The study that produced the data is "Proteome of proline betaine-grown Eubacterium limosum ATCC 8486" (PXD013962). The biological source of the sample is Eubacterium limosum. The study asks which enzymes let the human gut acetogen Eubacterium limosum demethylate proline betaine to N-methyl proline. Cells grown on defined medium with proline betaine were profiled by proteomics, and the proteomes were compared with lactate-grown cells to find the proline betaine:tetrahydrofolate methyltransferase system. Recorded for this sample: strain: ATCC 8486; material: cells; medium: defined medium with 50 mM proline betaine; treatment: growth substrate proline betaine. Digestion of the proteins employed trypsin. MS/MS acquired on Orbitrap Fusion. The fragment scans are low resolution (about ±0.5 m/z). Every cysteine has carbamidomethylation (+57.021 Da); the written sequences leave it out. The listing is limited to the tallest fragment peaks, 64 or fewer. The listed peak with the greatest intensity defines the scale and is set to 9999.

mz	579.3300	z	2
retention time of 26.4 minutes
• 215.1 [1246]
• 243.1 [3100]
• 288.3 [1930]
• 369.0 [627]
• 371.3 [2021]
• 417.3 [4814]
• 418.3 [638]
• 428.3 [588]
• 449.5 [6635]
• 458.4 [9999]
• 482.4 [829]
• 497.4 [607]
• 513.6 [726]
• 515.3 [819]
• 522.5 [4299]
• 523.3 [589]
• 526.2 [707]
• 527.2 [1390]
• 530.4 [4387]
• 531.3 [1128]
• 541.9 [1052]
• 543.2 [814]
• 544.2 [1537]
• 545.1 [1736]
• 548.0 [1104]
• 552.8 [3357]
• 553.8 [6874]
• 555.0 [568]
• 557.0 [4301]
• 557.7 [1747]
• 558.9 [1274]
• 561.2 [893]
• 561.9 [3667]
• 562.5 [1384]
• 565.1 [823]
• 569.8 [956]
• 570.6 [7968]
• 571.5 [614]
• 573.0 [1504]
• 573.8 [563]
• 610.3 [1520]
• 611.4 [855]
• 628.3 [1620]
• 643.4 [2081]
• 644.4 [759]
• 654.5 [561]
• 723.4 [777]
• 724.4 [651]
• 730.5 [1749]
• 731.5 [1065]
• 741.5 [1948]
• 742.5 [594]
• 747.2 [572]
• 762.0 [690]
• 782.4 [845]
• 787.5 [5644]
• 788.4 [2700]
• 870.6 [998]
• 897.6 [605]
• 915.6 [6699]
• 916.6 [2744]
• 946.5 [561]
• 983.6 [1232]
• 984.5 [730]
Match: LEQGSLIEIR
Conf.: near certain
Other possibilities: n/a
Modifications: none; Calculated monoisotopic mass: 1156.6452 Da; Matched intensity: 57%; Bonds covered: 8 of 9; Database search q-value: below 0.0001; From protein: LysR family transcriptional regulator (B2M23_02170, A0AAC9QRI7); Neutral mass: 1156.645 Da; Order not shown by the fragments: L1-E2
Assigned peaks: [(458.4, "y8++"), (570.6, "precursor-H2O++"), (915.6, "y8"), (787.5, "y7"), (417.3, "y3"), (530.4, "y4"), (243.1, "b2"), (916.6, "y8 13C"), (788.4, "y7 13C"), (643.4, "y5"), (371.3, "b3"), (741.5, "b7"), (288.3, "y2"), (730.5, "y6"), (628.3, "b6"), (610.3, "b6-H2O"), (215.1, "a2"), (983.6, "b9"), (531.3, "y4 13C"), (731.5, "y6 13C"), (870.6, "b8"), (515.3, "b5"), (723.4, "b7-H2O"), (644.4, "y5 13C"), (984.5, "b9 13C"), (418.3, "y3 13C"), (497.4, "b5-H2O"), (897.6, "y8-H2O"), (742.5, "b7 13C"), (428.3, "b4")]